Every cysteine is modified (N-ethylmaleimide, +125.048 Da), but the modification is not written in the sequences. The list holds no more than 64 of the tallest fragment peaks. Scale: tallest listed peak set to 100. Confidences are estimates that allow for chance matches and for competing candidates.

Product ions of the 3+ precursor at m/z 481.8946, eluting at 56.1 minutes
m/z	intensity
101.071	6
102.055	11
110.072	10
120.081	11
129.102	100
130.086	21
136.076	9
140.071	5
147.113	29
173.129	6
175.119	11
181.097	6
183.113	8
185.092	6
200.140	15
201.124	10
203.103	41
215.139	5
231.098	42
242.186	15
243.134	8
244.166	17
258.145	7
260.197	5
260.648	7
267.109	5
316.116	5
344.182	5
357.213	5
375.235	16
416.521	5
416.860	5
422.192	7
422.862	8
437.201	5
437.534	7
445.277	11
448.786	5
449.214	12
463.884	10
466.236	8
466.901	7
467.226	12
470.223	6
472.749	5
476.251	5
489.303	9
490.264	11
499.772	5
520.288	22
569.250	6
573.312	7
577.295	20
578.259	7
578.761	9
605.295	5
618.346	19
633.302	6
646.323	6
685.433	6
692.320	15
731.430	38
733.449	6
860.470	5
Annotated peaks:
175.12 → y1+ +R
375.24 → y3+ +SL
490.26 → y4+ +D
577.30 → y5+ +S
692.32 → y6+ +D
267.11 → b2+ +EH
467.23 → b4+ +LS
449.21 → b4-H2O+
633.30 → b6-H2O+
102.06 → a1+
110.07 → H immonium
Possible peptides:
* EHLSPSTDSDSLR [99%]
Elemental formula: C58H94N18O25
Protein match: Golgin-245 (Golgin245, Q9W1R3)
Precursor neutral mass: 1442.662 Da

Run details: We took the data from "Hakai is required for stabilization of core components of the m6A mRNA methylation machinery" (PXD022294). Species sampled: Drosophila melanogaster. Conditions of this sample: strain: S2R+; material: cells; genotype: control knockdown (lacZ dsRNA). Peptides were produced with trypsin as the protease. Spectra were recorded on Q Exactive Plus using HCD fragmentation.